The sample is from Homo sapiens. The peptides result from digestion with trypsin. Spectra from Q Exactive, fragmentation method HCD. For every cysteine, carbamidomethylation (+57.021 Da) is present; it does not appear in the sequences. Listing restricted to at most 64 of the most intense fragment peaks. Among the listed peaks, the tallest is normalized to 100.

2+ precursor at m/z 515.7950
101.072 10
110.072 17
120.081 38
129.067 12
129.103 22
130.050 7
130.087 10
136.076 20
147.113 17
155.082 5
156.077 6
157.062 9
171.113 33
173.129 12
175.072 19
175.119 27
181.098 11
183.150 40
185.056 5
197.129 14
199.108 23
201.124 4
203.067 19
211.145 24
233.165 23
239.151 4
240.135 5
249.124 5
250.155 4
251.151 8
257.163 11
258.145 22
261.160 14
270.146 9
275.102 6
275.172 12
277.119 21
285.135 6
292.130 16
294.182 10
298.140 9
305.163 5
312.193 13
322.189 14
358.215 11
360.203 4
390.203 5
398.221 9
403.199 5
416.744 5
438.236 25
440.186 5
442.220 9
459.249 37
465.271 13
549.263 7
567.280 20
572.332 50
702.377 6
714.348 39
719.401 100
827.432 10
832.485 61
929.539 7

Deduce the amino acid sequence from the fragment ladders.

In neutral form, the 2+ precursor at m/z 515.7950 has a mass of 1029.575 Da.

Series: y; read from: C-terminus; start: water plus a proton (19.018):
y1 175.119: +156.101 = R
y2 322.189: +147.070 = F
y3 459.249: +137.060 = H
y4 572.332: +113.083 = L/I
y5 719.401: +147.069 = F
y6 832.485: +113.084 = L/I
y7 929.539: +97.054 = P
Delta mass, final y ion to intact peptide (MH+): 101.04 = T

The b series goes from the N-terminus, and its starting value is a proton (1.007):
b2 199.108: +198.101 = a gap that could be P + T
b3 312.193: +113.085 = L/I

This spectrum was matched to TPLFIHFR, which has a computed mass of 1029.576 Da. The masses do not tell L from I, so that choice is not read from the ladders.

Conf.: 0.99
Assigned peaks:
ion	m/z
Imm-H	110.072
Imm-F	120.081
a2+	171.113
y1+	175.119
b2-H2O+	181.098
PL-CO internal	183.150
b2+	199.108
PL internal	211.145
LF-CO internal	233.165
IH internal	251.151
LF internal	261.160
HF internal	285.135
b3-H2O+	294.182
y2-NH3+	305.163
b3+	312.193
y2+	322.189
PLF internal	358.215
y5++	360.203
FIH internal	398.221
y6++	416.744
y3-NH3+	442.220
y3+	459.249
y7++	465.271
y4+	572.332
y5-NH3+	702.377
y5+	719.401
y6+	832.485
y7+	929.539